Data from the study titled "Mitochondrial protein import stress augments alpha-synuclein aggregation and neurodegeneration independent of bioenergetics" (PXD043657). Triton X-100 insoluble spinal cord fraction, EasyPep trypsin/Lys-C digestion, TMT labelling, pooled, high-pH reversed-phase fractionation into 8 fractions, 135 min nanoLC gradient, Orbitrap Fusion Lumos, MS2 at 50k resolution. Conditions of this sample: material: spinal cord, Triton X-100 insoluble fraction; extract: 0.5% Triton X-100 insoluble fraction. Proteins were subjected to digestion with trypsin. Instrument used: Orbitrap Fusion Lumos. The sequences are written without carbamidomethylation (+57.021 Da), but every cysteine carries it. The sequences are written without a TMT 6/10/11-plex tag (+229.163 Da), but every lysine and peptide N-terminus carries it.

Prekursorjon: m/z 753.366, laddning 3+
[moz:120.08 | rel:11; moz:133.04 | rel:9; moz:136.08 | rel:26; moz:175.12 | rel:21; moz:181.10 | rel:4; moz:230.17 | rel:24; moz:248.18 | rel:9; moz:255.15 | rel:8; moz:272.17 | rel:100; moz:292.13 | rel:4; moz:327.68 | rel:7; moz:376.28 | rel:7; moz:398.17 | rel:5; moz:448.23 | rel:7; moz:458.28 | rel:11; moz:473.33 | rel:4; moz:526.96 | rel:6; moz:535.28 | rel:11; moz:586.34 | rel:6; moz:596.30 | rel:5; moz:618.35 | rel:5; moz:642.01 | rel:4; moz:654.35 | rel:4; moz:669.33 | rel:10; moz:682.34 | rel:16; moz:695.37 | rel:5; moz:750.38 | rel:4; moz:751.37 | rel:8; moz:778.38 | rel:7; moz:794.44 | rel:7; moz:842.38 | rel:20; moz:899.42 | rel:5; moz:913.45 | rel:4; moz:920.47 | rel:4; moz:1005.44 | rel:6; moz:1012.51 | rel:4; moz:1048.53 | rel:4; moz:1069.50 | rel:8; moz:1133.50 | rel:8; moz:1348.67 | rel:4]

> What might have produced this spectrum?
1) TM[Oxidation]GFCYQILTEPNADPR [99%]

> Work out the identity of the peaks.
272.17 y2, 136.08 Imm-Y, 230.17 tag ion, 175.12 y1, 842.38 b5, 682.34 b4, 120.08 Imm-F, 535.28 b3, 669.33 y6, 133.04 Imm-C(cam), 255.15 y2-NH3, 1069.50 b7-CH4SO, 1133.50 b7, 778.38 b5-CH4SO, 1005.44 b6, 398.17 int(PNAD), 618.35 b4-CH4SO, 899.42 y8, 292.13 int(YQ), 654.35 a4, 1012.51 y9

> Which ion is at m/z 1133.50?
The signal at m/z 1133.50 is annotated b7: the first 7 residues (TMGFCYQ), charge 1+.

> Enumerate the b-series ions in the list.
b3, b4, b5, b6 and b7.